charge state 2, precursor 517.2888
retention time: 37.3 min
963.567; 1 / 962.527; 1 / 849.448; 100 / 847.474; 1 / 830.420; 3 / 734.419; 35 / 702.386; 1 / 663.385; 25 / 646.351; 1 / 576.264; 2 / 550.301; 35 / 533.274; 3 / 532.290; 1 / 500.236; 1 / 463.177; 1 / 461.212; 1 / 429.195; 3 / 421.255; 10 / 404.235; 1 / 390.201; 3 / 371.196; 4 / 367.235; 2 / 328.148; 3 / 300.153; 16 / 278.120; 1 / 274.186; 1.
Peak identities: 274.19 (y2), 421.26 (y3), 550.30 (y4), 663.39 (y5), 734.42 (y6), 849.45 (y7), 962.53 (y8), 300.15 (b3), 371.20 (b4), 404.24 (y3-NH3), 532.29 (y4-H2O), 533.27 (y4-NH3), 646.35 (y5-NH3), 390.20 (int. IEF), 429.20 (int. DAIE)
Suggested sequence: AIDAIEFVR
Estimated probability: 99%
Modifications: none
Calculated mass: 1032.5604 Da
Precursor mass error: +2.6 ppm
Explained intensity: 93%
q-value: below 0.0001
From protein: Biotin synthase (bioB, B8H640)
Organism: Caulobacter vibrioides
Order taken from the database: V8-R9

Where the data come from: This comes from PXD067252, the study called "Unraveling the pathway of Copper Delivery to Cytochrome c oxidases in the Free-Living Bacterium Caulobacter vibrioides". The sample was prepared from Caulobacter vibrioides NA1000. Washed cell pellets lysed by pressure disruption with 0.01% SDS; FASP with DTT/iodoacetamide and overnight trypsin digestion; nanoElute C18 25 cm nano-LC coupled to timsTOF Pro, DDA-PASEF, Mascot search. Experimental condition: strain: NA1000; material: whole cells. Protein cleavage by trypsin. Instrument | timsTOF Pro.